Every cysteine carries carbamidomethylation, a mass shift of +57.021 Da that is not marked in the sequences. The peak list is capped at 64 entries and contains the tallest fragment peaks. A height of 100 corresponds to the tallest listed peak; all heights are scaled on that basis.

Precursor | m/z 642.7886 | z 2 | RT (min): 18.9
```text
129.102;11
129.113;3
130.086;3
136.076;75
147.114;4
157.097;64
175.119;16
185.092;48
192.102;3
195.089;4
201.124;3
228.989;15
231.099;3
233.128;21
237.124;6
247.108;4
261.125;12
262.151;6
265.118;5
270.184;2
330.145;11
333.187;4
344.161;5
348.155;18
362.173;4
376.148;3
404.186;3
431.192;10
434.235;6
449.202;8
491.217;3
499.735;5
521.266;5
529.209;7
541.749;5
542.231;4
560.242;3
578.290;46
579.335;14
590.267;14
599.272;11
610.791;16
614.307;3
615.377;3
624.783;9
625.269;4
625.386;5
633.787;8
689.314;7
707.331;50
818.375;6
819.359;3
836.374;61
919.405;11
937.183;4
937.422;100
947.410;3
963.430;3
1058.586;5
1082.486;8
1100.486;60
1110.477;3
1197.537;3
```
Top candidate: SPYTEEGSTASR
Est. probability: 99%
Not ruled out: none found
Modified residues: none; Chemical formula: C52H81N15O23; Mass error: -0.3 ppm; Explained intensity: 82%; Cleavages seen: 11 of 11; Neutral mass: 1283.563 Da
Peaks accounted for:
- imm(R), 129.11
- imm(Y), 136.08
- a2, 157.10
- y1, 175.12
- b2, 185.09
- internal-TE, 231.10
- internal-PY-CO, 233.13
- internal-YT-CO, 237.12
- internal-YT-H2O, 247.11
- internal-PY, 261.13
- y2, 262.15
- internal-YT, 265.12
- b3-H2O, 330.15
- y3, 333.19
- internal-PYT-H2O, 344.16
- b3, 348.16
- internal-PYT, 362.17
- b4-H2O, 431.19
- y4, 434.24
- b4, 449.20
- internal-PYTE, 491.22
- y5, 521.27
- y10-NH3^2, 542.23
- y6, 578.29
- y11-H2O^2, 590.27
- y11^2, 599.27
- precursor-H2O^2, 633.79
- y7-H2O, 689.31
- y7, 707.33
- y8, 836.37
- y9-H2O, 919.41
- y9, 937.42
- y10, 1100.49
- y11, 1197.54

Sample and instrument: Conditions of this sample: organism: Metallosphaera javensis and Candidatus Micrarchaeota ARM-1; material: whole cells; treatment: co-culture with symbiont ARM-1. The protein sample was treated with trypsin for digestion. Instrument and fragmentation method: Orbitrap Exploris 480, HCD.